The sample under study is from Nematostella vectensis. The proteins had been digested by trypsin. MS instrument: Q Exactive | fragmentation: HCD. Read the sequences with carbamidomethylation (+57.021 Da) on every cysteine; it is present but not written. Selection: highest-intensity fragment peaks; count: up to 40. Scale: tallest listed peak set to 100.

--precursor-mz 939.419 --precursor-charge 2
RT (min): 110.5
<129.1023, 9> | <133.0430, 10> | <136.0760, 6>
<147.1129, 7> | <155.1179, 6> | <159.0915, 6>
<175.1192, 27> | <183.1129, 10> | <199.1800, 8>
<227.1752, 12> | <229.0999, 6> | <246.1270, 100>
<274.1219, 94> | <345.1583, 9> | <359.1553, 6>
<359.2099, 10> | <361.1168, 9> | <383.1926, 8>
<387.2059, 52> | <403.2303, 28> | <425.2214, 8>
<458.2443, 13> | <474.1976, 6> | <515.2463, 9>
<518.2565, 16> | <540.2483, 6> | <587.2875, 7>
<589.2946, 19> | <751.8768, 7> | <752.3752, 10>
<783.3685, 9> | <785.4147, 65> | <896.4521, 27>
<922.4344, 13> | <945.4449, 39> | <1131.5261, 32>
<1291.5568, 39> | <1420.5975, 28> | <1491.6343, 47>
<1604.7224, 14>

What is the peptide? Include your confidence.
CLIAECWCPVADLDR
Estimated probability: 0.99

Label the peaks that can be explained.
a1 at 133.0430, W immonium at 159.0915, y1 at 175.1192, LI-CO internal at 199.1800, LI internal at 227.1752, a2 at 246.1270, b2 at 274.1219, a3 at 359.2099, AEC internal at 361.1168, PVAD internal at 383.1926, b3 at 387.2059, y3 at 403.2303, b4 at 458.2443, y4 at 518.2565, b5 at 587.2875, y5 at 589.2946, y7 at 785.4147, y8 at 945.4449, y9 at 1131.5261, y10 at 1291.5568, y11 at 1420.5975, y12 at 1491.6343, y13 at 1604.7224

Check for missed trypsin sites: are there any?
The peptide contains none.

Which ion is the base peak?
m/z 246.1270 is identified as a2, representing the first 2 residues (CL), charge 1+, minus CO.

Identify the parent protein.
V-type proton ATPase subunit a (NEMVEDRAFT_v1g234753, A7S1B9), residues 327 to 341.

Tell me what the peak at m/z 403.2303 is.
The m/z 403.2303 peak is y3, meaning the last 3 residues (LDR), charge 1+.